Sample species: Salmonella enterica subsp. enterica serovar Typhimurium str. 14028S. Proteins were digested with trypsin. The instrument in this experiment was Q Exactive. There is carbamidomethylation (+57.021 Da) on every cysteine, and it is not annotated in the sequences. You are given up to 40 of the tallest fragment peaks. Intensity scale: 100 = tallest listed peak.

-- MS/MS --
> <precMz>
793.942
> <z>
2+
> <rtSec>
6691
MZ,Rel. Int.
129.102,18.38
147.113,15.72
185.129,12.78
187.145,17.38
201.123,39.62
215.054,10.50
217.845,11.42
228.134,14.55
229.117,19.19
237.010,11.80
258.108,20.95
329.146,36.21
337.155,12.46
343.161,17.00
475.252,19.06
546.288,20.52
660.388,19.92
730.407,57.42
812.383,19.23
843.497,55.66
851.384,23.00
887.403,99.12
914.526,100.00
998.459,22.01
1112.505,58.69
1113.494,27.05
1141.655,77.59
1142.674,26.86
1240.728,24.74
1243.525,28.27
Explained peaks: 129.102 y1-H2O | 147.113 y1 | 185.129 internal-LA | 201.123 y2-NH3 | 228.134 internal-NL | 258.108 b3-H2O | 329.146 b4-H2O | 475.252 y5 | 546.288 y6 | 730.407 y8 | 843.497 y9 | 914.526 y10 | 1141.655 y12 | 1240.728 y13
Candidate: SSTAVNLALALAAEGAK
Certainty: almost certain, 99%
Elemental formula: C68H119N19O24
Monoisotopic mass: 1585.8675 Da
Share of listed intensity explained: 55%
Backbone bonds with an ion: 8 of 16
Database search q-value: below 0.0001
Order taken from the database: S1-A4, N6-L7, A10-L11, A13-A16